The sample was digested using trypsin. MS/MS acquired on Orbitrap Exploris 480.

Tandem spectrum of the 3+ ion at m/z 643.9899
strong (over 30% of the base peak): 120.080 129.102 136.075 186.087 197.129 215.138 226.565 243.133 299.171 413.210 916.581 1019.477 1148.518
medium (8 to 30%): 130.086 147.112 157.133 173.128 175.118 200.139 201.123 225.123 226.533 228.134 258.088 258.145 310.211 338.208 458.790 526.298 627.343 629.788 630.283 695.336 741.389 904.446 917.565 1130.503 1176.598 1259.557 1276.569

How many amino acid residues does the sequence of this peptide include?
16 residues in total.

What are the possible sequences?
ELIANLQEDYNTLHEK
Conf.: confident

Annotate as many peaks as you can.
y1 147.112
y3 413.210
y4 526.298
y5 627.343
y6 741.389
y7 904.446
y8 1019.477
y9 1148.518
y10 1276.569
y11^2 695.336
b2 243.133
y1-H2O 129.102
y1-NH3 130.086
y2-H2O 258.145
y9-H2O 1130.503
y10-NH3 1259.557
y10-H2O^2 629.788
y10-NH3^2 630.283
b2-H2O 225.123
b3-H2O 338.208
a2 215.138
internal AN 186.087
internal NL-CO 200.139
internal NL 228.134
internal IAN 299.171
Imm-Y 136.075

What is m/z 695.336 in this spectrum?
At m/z 695.336 the ion is y11^2, which denotes the last 11 residues (LQEDYNTLHEK), charge 2+.

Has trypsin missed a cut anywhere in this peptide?
No missed cleavages.

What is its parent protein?
CRISPR system Cms protein Csm2 (Ferpe_1553, H9UDM7), residues 25 to 40.